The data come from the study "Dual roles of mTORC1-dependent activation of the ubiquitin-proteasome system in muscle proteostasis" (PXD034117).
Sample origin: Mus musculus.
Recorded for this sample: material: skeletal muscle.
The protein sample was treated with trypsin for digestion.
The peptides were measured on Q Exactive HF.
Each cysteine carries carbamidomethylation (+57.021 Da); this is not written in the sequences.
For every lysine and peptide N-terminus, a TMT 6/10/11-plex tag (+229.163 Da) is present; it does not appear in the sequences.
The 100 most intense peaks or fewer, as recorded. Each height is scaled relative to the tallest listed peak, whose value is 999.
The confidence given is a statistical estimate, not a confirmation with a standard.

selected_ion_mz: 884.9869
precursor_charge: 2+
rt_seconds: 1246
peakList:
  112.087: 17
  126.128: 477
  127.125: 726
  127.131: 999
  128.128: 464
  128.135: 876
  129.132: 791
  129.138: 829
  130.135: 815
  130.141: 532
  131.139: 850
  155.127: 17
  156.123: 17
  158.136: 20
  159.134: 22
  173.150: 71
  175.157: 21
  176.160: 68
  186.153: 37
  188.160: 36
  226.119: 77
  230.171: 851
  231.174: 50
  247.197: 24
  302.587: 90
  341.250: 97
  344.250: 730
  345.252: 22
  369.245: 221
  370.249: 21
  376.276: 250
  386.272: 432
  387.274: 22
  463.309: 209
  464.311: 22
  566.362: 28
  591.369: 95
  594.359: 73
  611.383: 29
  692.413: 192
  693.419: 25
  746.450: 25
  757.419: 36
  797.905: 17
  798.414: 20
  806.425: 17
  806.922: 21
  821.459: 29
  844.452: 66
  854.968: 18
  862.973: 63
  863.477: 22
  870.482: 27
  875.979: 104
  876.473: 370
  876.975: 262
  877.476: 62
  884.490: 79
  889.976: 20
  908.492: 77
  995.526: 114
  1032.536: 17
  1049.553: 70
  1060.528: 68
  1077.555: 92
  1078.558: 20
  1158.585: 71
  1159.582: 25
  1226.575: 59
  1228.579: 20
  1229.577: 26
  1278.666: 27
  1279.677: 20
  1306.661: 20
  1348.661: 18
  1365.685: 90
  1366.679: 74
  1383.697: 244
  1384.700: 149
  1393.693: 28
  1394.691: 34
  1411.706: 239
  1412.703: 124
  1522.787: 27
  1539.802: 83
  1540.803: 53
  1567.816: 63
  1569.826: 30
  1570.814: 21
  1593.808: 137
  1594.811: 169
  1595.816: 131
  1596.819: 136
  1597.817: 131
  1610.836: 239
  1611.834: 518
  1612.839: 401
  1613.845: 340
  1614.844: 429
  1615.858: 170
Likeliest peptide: RPQYSSETQSK (0.99)
Modified residues: only the fixed ones
Formula: C70[13C]8H127N19[15N]2O25
Precursor error: +4.0 ppm
Bond coverage: 9 of 10
Taxon: Mus musculus
Ion assignments: reporter at 127.131, reporter at 128.135, tag ion at 230.171, reporter at 131.139, reporter at 129.138, reporter at 130.135, reporter at 129.132, reporter at 127.125, reporter at 130.141, reporter at 126.128, reporter at 128.128, b1 at 386.272, prec-NH3^2 at 876.473, prec-NH3^2 13C at 876.975, y1 at 376.276, y10 at 1383.697, y2 at 463.309, y4 at 692.413, y10 13C at 1384.700, y7 at 995.526, prec-H2O^2 at 875.979, y3 at 591.369, b7 at 1077.555, y10-H2O at 1365.685, y6 at 908.492, y10-H2O 13C at 1366.679, b3-NH3 at 594.359, y8 at 1158.585, a7 at 1049.553, b7-NH3 at 1060.528, b5-NH3 at 844.452, prec-NH3^2 13C2 at 877.476, tag ion 13C at 231.174, b4-NH3 at 757.419, b10 13C at 1394.691, b3 at 611.383, y5 at 821.459, b10 at 1393.693, a9 at 1278.666, y4 13C at 693.419, y8 13C at 1159.582, b1 13C at 387.274, y2 13C at 464.311, b9 at 1306.661, a9 13C at 1279.677, b7 13C at 1078.558, imm. R-NH3 at 112.087